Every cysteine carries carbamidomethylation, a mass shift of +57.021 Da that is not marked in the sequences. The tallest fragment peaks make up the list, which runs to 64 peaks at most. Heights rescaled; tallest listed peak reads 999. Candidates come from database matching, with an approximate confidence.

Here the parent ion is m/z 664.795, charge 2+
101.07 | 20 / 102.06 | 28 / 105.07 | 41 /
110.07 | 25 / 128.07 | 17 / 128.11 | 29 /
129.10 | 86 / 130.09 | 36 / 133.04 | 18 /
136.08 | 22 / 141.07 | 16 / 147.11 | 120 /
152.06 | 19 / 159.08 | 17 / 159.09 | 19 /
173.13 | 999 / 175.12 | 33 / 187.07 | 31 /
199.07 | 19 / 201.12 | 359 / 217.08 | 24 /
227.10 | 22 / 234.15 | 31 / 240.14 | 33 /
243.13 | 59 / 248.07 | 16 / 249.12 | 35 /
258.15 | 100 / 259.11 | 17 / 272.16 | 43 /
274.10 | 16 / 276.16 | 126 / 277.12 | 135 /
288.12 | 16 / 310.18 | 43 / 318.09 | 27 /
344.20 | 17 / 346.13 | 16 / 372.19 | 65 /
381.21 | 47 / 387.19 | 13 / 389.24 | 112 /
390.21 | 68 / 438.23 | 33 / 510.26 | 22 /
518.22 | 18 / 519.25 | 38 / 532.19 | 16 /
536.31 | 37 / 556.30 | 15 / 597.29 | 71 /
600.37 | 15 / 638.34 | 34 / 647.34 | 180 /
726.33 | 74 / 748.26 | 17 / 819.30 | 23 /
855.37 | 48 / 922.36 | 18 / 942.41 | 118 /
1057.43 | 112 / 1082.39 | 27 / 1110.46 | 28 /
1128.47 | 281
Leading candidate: SIADSEESEAYK
Match probability: 0.99
Calculated mass: 1327.5780 Da | Share of listed intensity explained: 63% | Backbone bonds with an ion: 10 of 11 | Observed mass: 1327.575 Da
What each peak is:
y1+	147.11
y2+	310.18
y3+	381.21
y4+	510.26
y5+	597.29
y6+	726.33
y7+	855.37
y8+	942.41
y9+	1057.43
y10+	1128.47
b2+	201.12
b3+	272.16
b4+	387.19
y1-H2O+	129.10
y1-NH3+	130.09
y10-H2O+	1110.46
a2+	173.13
int AD-CO	159.08
int AD	187.07
int SE-H2O	199.07
int SE	217.08
int ADS	274.10
int SEA	288.12
int SEE	346.13
Imm-E	102.06
Imm-Y	136.08

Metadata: The sample was sourced from Homo sapiens. Experimental condition: time: 7 h; method: label-free. The enzyme used for digestion was trypsin. Precursors were fragmented using HCD.